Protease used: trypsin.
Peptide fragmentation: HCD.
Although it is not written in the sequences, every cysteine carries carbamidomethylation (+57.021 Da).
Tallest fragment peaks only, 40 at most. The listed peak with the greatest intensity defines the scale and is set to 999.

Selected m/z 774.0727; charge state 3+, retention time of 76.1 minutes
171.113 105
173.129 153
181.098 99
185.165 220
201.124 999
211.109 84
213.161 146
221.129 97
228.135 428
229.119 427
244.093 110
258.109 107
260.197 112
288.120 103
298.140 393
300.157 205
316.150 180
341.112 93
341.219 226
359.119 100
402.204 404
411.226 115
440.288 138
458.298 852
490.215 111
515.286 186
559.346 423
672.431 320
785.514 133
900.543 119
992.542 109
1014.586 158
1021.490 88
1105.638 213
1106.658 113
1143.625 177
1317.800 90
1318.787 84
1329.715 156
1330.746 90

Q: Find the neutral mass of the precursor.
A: The m/z less the proton mass (1.00728), all multiplied by 3, is 2319.196 Da.

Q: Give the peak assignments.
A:
- y2 +LK, 260.20
- y4 +PT, 458.30
- y5 +T, 559.35
- y6 +L, 672.43
- y7 +L, 785.51
- y8 +D, 900.54
- y9 +N, 1014.59
- y10 +E, 1143.63
- b2 +DI, 229.12
- b3 +S, 316.15
- y4-H2O, 440.29
- b2-H2O, 211.11
- b3-H2O, 298.14
- b4-H2O, 411.23
- a2, 201.12
- int EN, 244.09
- int EQ, 258.11
- int SAE, 288.12
- int TPT, 300.16
- int END-H2O, 341.11
- int END, 359.12

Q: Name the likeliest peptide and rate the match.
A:
1. DISLSAEQFSVENDLLTPTLK (confidence 0.99)

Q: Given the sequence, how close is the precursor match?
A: Error in ppm: +5.0 (calculated m/z 774.0688).

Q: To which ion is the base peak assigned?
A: The ion at m/z 201.124 is a2, corresponding to the first 2 residues (DI), charge 1+, minus CO.